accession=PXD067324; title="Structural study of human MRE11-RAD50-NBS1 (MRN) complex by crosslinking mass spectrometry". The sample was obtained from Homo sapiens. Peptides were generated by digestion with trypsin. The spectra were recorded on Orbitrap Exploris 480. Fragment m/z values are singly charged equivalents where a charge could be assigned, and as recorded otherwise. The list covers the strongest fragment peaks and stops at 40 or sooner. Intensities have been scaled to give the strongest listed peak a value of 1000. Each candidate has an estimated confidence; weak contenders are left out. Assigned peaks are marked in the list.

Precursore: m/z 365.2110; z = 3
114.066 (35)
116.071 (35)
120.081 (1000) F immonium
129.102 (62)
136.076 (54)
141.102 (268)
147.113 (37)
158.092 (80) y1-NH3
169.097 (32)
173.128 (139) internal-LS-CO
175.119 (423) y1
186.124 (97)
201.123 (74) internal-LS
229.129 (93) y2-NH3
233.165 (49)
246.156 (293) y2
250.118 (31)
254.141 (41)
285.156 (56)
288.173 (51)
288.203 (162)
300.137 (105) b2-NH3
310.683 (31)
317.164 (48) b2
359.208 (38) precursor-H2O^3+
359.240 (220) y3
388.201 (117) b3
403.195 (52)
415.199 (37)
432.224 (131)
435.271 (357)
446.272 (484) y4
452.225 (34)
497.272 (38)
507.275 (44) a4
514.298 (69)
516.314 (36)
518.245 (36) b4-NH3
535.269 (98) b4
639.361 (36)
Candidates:
- MK[Carbamidomethyl]AFLSLAR (prob. 45%)
- [Carbamidomethyl]-MKAFLSLAR (prob. 20%)
- M[Carbamidomethyl]KAFLSLAR (prob. 10%)
Precursor neutral mass: 1092.611 Da